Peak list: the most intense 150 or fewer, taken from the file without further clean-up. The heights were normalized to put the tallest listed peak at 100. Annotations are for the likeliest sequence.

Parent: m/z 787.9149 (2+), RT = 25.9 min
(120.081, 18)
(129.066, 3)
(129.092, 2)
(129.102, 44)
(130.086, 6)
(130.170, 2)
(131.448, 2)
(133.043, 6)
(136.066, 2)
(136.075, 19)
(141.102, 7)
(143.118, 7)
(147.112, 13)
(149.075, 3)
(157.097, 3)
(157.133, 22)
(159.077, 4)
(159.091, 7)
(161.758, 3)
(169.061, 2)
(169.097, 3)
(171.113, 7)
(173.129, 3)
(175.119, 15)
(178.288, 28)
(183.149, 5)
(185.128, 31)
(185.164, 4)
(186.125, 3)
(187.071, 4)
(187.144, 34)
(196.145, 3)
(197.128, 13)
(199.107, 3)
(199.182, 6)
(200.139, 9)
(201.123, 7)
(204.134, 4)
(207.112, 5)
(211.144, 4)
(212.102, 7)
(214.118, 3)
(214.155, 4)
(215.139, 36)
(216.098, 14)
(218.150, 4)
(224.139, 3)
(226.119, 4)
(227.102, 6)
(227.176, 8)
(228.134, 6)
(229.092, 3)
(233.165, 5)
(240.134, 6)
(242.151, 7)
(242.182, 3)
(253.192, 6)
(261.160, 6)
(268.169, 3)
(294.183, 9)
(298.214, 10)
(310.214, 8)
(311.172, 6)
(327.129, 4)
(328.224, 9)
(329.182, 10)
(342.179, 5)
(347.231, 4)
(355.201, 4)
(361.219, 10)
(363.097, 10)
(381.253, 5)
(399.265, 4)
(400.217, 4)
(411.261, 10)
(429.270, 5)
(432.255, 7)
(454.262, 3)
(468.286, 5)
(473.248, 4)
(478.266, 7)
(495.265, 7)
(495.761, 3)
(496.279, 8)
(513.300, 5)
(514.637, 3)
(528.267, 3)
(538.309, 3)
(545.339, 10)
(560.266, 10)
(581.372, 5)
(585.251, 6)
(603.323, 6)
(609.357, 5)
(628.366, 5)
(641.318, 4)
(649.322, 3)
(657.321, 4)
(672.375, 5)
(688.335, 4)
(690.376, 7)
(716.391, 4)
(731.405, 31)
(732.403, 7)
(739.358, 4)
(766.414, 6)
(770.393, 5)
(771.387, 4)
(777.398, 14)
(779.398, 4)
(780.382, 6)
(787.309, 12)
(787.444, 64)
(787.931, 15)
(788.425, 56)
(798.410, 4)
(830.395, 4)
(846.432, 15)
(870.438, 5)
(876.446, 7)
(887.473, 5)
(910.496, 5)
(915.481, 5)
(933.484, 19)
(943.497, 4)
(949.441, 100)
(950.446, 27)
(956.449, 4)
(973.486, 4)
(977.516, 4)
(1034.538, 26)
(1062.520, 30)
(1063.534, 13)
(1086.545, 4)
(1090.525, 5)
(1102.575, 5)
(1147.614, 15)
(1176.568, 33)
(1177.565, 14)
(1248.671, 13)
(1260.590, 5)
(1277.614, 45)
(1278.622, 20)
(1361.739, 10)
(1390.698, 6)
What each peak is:
175.119	y1
361.219	y3
432.255	y4
545.339	y5
731.405	y7
846.432	y8
949.441	y9
1062.520	y10
1176.568	y11
1277.614	y12
1390.698	y13
185.128	b2
298.214	b3
513.300	b5
1260.590	y12-NH3
381.253	b4-H2O
496.279	b5-NH3
609.357	b6-NH3
157.133	a2
779.398	prec-NH3^2+
310.214	internal-LIT-H2O
311.172	internal-ITN-H2O
328.224	internal-LIT
329.182	internal-ITN
732.403	y7 iso1
950.446	y9 iso1
1177.565	y11 iso1
1278.622	y12 iso1
Candidate peptides:
  ALITNICDGELASVR (99%)
Modified residues: none
Theoretical neutral mass: 1573.8134 Da
Error: +1.2 ppm
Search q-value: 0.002
Protein: Tudor domain-containing protein 6 (Tdrd6, P61407)
Organism: Mus musculus
Measured neutral mass: 1573.815 Da
Order taken from the database: A1-L2, G9-E10, S13-V14

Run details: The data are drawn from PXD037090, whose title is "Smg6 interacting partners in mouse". The sample under study is from Mus musculus. Sample details: material: chromatoid body from testis; genotype: control (Smg6 floxed, Ngn3-Cre negative); extract: DDX4 immunoprecipitation (chromatoid body isolation). Cleavage enzyme: trypsin. Fragmentation by HCD; spectra measured on LTQ Orbitrap Elite.